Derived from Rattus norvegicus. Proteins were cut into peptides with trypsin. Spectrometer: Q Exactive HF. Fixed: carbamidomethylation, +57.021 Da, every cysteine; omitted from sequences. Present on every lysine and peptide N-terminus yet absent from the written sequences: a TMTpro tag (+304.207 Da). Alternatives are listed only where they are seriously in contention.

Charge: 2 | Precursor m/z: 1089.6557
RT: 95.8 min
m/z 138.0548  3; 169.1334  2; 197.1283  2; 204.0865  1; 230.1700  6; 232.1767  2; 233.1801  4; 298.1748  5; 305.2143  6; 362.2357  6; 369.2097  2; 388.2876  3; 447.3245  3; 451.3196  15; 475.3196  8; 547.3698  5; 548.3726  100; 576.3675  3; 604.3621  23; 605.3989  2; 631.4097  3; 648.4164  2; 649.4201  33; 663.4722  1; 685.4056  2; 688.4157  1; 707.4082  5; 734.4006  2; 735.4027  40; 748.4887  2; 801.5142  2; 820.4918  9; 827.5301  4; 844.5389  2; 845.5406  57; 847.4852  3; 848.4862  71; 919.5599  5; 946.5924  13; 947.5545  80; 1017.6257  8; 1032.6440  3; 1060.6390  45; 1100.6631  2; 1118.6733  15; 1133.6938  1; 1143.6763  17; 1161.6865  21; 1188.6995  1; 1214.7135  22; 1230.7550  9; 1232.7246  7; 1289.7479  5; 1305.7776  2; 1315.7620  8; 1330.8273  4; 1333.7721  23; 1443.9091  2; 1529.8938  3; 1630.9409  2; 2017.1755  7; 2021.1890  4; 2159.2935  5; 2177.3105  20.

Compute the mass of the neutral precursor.
Multiplying (m/z − 1.00728) by 2 gives a neutral mass of 2177.297 Da.

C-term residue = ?
Lysine, K.

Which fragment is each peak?
y(1) = 451.3196, y(2) = 548.3726, y(3) = 649.4201, y(4) = 748.4887, y(5) = 845.5406, y(6) = 946.5924, y(7) = 1017.6257, y(8) = 1118.6733, y(10) = 1330.8273, y(11) = 1443.9091, b(1) = 362.2357, b(2) = 475.3196, b(3) = 604.3621, b(4) = 735.4027, b(5) = 848.4862, b(6) = 947.5545, b(7) = 1060.6390, b(8) = 1161.6865, b(9) = 1232.7246, b(10) = 1333.7721, b(12) = 1529.8938, b(13) = 1630.9409, y(3)-H2O = 631.4097, y(5)-H2O = 827.5301, y(8)-H2O = 1100.6631, b(8)-H2O = 1143.6763, b(9)-H2O = 1214.7135, b(10)-H2O = 1315.7620, a(2) = 447.3245, a(3) = 576.3675, a(4) = 707.4082, a(5) = 820.4918, a(6) = 919.5599, a(7) = 1032.6440, a(8) = 1133.6938, a(10) = 1305.7776, int(PV-CO) = 169.1334, int(PV) = 197.1283, int(TPV) = 298.1748, cleaved tag = 305.2143

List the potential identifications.
GLEMLVLTATPVTPK, 0.99

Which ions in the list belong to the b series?
b1, b2, b3, b4, b5, b6, b7, b8, b9, b10, b12 and b13.

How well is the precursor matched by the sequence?
Calculated m/z: 1089.6568; error: -1.0 ppm.